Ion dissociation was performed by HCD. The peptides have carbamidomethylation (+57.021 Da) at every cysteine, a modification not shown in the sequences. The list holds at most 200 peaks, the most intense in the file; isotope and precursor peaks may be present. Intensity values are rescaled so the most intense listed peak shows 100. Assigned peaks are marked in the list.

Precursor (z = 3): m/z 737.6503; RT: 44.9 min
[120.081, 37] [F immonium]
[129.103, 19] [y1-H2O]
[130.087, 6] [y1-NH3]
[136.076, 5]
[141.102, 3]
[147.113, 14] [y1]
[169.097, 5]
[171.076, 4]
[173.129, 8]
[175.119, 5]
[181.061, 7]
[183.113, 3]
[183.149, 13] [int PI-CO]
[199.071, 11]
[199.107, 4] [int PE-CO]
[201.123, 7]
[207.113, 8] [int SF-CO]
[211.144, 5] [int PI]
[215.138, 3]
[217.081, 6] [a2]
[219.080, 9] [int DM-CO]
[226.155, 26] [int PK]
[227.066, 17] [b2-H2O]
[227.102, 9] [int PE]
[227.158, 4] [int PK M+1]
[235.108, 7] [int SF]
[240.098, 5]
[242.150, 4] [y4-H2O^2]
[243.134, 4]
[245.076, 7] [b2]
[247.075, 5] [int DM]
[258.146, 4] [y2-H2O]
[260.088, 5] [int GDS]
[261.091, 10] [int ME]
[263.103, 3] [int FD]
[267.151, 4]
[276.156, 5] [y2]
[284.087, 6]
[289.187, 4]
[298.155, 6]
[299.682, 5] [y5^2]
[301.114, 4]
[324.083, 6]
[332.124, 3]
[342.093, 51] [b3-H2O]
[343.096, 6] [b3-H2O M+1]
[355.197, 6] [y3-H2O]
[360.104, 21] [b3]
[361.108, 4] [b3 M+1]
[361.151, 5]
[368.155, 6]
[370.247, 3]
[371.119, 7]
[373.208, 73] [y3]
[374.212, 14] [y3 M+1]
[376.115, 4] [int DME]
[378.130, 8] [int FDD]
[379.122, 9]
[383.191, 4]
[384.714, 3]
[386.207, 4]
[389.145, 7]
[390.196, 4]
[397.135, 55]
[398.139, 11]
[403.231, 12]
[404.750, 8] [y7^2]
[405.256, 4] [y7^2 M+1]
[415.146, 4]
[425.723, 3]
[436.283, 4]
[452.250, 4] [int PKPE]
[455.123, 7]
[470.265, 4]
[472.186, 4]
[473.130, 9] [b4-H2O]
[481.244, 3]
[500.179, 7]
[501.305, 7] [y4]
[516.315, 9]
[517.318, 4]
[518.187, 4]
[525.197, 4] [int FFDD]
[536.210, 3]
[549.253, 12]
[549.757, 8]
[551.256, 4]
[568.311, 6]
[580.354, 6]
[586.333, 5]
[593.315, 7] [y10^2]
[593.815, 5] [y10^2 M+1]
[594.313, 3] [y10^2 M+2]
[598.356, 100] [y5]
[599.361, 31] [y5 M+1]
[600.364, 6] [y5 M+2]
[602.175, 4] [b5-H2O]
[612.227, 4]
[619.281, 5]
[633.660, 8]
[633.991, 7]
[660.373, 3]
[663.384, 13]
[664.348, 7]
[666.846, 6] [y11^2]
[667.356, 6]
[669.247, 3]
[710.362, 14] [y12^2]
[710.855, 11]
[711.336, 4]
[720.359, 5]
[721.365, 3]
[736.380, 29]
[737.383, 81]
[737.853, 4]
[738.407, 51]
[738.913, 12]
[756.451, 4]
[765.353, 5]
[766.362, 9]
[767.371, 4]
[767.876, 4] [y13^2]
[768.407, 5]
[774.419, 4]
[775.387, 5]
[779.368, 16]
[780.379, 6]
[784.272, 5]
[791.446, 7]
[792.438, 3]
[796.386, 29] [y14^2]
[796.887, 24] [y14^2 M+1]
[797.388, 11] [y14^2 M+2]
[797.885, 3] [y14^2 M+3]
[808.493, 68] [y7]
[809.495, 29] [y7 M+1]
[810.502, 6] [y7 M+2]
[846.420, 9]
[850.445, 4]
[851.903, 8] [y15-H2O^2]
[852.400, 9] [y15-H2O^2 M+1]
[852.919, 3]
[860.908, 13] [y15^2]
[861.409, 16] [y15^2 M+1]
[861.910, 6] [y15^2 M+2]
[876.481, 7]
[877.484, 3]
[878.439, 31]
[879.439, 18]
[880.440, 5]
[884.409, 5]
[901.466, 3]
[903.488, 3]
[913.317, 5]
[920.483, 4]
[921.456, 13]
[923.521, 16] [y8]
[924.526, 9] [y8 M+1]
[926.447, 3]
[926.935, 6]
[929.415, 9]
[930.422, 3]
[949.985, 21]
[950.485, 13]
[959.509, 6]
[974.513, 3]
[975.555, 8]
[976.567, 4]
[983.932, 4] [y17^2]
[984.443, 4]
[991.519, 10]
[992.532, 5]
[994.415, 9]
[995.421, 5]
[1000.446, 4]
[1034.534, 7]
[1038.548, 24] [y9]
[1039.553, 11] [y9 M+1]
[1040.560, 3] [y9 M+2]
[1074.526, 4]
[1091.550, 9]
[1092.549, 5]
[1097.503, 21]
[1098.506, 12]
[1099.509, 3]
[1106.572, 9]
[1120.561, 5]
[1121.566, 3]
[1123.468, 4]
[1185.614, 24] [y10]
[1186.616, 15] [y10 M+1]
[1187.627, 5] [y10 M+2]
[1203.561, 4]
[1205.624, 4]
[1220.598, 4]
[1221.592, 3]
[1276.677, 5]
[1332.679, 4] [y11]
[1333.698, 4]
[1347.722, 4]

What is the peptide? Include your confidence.
EDDMEGDSFFDDPIPKPEK [0.99]

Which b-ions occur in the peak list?
b2 and b3.

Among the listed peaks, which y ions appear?
y1, y2, y3, y4, y5, y7, y8, y9, y10, y11, y12, y13, y14, y15 and y17.

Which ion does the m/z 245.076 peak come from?
m/z 245.076 is due to b2, that is, the first 2 residues (ED), charge 1+.

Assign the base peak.
The ion y5 gives the peak at m/z 598.356; it corresponds to the last 5 residues (PKPEK), charge 1+.